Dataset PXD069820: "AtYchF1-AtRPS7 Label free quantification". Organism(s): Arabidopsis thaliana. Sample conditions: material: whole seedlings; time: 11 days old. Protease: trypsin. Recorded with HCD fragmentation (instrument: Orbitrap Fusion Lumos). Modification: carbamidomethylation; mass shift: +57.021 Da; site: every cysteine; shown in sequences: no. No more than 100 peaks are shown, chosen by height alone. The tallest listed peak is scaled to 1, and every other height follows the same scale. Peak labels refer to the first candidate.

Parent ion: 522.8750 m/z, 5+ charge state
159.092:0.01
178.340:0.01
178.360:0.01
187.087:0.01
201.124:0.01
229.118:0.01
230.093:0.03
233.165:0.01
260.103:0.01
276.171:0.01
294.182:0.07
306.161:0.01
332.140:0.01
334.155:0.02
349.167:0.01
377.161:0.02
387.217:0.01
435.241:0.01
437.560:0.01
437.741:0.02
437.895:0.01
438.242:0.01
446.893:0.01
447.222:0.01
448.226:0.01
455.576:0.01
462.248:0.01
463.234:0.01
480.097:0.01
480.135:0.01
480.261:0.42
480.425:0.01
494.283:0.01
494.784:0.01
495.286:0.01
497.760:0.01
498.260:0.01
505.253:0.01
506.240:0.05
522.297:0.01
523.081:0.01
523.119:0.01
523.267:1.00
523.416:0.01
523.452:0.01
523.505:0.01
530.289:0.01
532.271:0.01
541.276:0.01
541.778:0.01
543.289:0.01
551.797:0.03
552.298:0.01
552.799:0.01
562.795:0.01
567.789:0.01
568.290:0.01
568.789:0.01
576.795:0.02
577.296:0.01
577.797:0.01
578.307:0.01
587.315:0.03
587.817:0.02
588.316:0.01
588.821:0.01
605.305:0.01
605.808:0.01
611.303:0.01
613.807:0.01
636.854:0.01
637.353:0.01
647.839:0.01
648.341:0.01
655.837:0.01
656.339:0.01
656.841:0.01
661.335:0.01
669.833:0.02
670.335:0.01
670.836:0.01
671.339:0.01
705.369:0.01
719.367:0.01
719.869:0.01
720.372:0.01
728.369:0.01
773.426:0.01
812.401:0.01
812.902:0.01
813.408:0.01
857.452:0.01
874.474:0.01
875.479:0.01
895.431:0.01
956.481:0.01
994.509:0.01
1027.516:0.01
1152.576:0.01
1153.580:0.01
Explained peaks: 530.289 is y5 | 773.426 is y7 +SR | 387.217 is y7^2 | 874.474 is y8 +T | 437.741 is y8^2 | 494.283 is y9^2 +I | 551.797 is y10^2 +D | 587.315 is y11^2 +A | 636.854 is y12^2 +V | 661.335 is b5 | 448.226 is b7^2 +PH | 994.509 is b8 +V | 497.760 is b8^2 | 541.276 is b9^2 +S | 1152.576 is b10 +A | 576.795 is b10^2 | 669.833 is b11^2 +W | 446.893 is b11^3 | 719.367 is b12^2 +V | 812.401 is b14^2 +AD | 857.452 is y8-17 | 543.289 is y10-17^2 | 578.307 is y11-18^2 | 532.271 is b9-18^2 | 567.789 is b10-18^2 | 233.165 is a2 | 159.092 is immonium W | 438.242 is y8^2 iso1 | 494.784 is y9^2 iso1 | 495.286 is y9^2 iso2 | 498.260 is b8^2 iso1 | 541.778 is b9^2 iso1 | 552.298 is y10^2 iso1 | 552.799 is y10^2 iso2 | 568.290 is b10-18^2 iso1 | 568.789 is b10-18^2 iso2 | 577.296 is b10^2 iso1 | 577.797 is b10^2 iso2 | 587.817 is y11^2 iso1 | 588.316 is y11^2 iso2 | 588.821 is y11^2 iso3 | 637.353 is y12^2 iso1 | 670.335 is b11^2 iso1 | 670.836 is b11^2 iso2 | 671.339 is b11^2 iso3 | 719.869 is b12^2 iso1 | 720.372 is b12^2 iso2 | 812.902 is b14^2 iso1 | 813.408 is b14^2 iso2 | 875.479 is y8 iso1 | 1153.580 is b10 iso1
Proposed sequence: LFDERPHVSAWVADITSRPSAQK - 90%
Theoretical neutral mass: 2609.3350 Da | Intensity explained: 16% | Bond coverage: 12 of 22 | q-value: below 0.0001 | Precursor neutral mass: 2609.339 Da | Stretches of unproven order: L1-R5, P6-H7, S17-R18, P19-K23